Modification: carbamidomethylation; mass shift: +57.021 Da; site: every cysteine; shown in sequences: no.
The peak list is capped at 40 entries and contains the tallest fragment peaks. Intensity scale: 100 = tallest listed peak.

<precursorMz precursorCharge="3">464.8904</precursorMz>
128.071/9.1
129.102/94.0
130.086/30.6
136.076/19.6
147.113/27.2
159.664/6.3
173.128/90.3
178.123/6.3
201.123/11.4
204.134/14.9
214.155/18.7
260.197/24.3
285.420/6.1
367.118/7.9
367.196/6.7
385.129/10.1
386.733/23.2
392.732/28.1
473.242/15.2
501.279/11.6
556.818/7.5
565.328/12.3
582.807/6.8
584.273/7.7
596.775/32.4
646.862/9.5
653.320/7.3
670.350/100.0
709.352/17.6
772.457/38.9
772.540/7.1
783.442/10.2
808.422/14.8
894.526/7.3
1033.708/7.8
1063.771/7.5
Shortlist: {"SLCSHVVENYGK": 0.99}
PTMs: only the fixed ones; Explained intensity: 53%; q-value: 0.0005; Taxon: Trichoplusia ni; Observed mass: 1391.649 Da
What each peak is:
y1: 147.11
y2: 204.13
y3: 367.20
y6: 709.35
y7: 808.42
y8 2+: 473.24
y10 2+: 596.78
y11 2+: 653.32
b2: 201.12
y1-H2O: 129.10
y1-NH3: 130.09
a2: 173.13
internal-CSH-H2O: 367.12
internal-CSH: 385.13
imm. Y: 136.08

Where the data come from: Derived from Trichoplusia ni. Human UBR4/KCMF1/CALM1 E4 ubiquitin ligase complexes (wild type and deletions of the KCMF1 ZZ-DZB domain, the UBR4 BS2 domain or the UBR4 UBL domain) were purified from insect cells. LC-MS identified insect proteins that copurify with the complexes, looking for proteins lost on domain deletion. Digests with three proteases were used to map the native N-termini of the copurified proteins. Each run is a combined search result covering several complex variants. Experimental condition: strain: High Five cells; material: purified recombinant human UBR4/KCMF1/CALM1 complex with copurified insect proteins; extract: HisTrap affinity and size-exclusion purification. Enzymatic digestion was performed using trypsin. MS instrument: Orbitrap Exploris 480 | fragmentation: HCD.